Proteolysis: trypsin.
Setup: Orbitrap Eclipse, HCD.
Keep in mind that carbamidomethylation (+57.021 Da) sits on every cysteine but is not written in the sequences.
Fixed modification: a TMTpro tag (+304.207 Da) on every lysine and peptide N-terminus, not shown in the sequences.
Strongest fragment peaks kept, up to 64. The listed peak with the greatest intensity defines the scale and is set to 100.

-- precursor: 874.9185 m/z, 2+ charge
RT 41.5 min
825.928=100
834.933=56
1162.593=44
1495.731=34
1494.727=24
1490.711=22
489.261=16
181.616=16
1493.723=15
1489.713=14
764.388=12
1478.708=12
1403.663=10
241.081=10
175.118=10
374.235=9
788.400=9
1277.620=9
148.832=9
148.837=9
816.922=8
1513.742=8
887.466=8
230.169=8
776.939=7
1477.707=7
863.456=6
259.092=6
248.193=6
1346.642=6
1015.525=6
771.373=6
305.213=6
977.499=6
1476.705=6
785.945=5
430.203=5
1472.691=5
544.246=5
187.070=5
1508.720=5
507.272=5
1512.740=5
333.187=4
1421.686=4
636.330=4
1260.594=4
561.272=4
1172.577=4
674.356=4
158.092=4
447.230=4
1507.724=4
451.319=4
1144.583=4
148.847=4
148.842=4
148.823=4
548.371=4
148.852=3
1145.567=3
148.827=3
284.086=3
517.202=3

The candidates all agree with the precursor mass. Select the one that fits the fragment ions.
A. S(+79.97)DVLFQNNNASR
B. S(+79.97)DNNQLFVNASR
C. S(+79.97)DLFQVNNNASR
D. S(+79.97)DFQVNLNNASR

S(+79.97)DFQVNLNNASR, labeled D.

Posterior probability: 0.99
Ions assigned:
175.118,y1 +R
333.187,y3 +AS
447.230,y4 +N
561.272,y5 +N
674.356,y6 +L
788.400,y7 +N
887.466,y8 +V
1015.525,y9 +Q
1162.593,y10 +F
1277.620,y11 +D
158.092,y1-NH3
430.203,y4-NH3
544.246,y5-NH3
771.373,y7-NH3
1144.583,y10-H2O
1145.567,y10-NH3
1260.594,y11-NH3
489.261,b2-H3PO4
636.330,b3-H3PO4
764.388,b4-H3PO4
863.456,b5-H3PO4
977.499,b6-H3PO4
825.928,prec-H3PO4(2+)
305.213,cleaved tag